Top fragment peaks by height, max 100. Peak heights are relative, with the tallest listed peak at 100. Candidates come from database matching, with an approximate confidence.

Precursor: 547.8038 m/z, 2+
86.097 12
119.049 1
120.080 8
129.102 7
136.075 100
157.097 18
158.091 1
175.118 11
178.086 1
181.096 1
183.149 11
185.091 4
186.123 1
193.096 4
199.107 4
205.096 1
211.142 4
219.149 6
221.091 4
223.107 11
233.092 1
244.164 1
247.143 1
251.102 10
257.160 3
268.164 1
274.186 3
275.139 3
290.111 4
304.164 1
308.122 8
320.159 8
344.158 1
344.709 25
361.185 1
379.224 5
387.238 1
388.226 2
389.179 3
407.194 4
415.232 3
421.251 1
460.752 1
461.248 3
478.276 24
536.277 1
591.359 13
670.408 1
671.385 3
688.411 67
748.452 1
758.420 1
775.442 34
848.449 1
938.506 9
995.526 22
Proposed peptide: VGYSPIGFVR [0.99]
Monoisotopic mass: 1093.5920 Da; Precursor error: +0.9 ppm; Matched intensity: 95%; Bond coverage: 9 of 9; Residues the ladder does not order: none
Annotated peaks:
175.118  y1
274.186  y2
421.251  y3
478.276  y4
591.359  y5
688.411  y6
344.709  y6^2
775.442  y7
388.226  y7^2
938.506  y8
995.526  y9
157.097  b2
320.159  b3
407.194  b4
158.091  y1-NH3
257.160  y2-NH3
461.248  y4-NH3
671.385  y6-NH3
758.420  y7-NH3
460.752  y8-H2O^2
389.179  b4-H2O
129.102  a2
183.149  int PI-CO
185.091  int SP
193.096  int GY-CO
205.096  int GF
211.142  int PI
219.149  int FV-CO
221.091  int GY
223.107  int YS-CO
233.092  int YS-H2O
247.143  int FV
251.102  int YS
268.164  int PIG
290.111  int GYS-H2O
304.164  int GFV
308.122  int GYS
415.232  int PIGF
86.097  immonium L/I
120.080  immonium F
136.075  immonium Y

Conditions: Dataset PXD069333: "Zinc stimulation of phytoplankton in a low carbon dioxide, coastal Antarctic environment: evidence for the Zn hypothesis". Experimental condition: organism: marine phytoplankton community (marine metagenome); material: seawater particulate biomass on GFF filter; setting: coastal Antarctic surface ocean, shipboard incubation; treatment: iron. Digest: trypsin. Acquisition instrument: Orbitrap Fusion.